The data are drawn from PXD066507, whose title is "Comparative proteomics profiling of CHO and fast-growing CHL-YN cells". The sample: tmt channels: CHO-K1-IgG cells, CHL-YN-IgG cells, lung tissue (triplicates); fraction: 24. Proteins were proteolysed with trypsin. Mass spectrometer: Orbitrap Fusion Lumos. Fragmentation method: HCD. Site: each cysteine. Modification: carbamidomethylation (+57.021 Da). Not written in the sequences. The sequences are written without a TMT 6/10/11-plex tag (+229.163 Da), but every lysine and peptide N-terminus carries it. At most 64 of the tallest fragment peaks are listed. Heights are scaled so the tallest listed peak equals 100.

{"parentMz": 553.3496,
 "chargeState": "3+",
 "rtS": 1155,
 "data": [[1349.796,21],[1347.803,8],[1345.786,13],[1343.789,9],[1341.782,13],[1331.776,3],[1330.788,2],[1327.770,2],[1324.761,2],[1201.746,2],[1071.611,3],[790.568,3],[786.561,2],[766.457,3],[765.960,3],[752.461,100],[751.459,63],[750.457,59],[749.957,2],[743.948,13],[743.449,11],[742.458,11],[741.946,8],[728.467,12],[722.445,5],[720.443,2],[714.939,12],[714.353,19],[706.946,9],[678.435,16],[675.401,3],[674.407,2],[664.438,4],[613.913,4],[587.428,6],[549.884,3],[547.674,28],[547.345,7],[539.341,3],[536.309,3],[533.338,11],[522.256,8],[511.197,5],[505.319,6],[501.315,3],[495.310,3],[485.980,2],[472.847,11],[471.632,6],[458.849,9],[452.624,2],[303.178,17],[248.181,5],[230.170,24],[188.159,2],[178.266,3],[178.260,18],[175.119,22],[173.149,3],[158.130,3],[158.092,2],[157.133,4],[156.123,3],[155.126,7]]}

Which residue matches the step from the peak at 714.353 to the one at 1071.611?
For a gap of 357.258, the match is lysine (K) with a TMT 6/10/11-plex tag, with residue mass 357.258.

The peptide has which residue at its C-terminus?
That is arginine (R).

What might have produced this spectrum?
KKPGQEGAR
Probability correct: 99%
Other contenders: none

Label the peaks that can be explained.
m/z 175.119: y1
m/z 303.178: y3
m/z 714.353: y7
m/z 1071.611: y8
m/z 536.309: y8²⁺
m/z 587.428: b1
m/z 472.847: b2²⁺
m/z 549.884: b4²⁺
m/z 613.913: b5²⁺
m/z 678.435: b6²⁺
m/z 706.946: b7²⁺
m/z 742.458: b8²⁺
m/z 158.092: y1-NH3
m/z 547.345: parent-H2O³⁺
m/z 547.674: parent-NH3³⁺
m/z 230.170: tag ion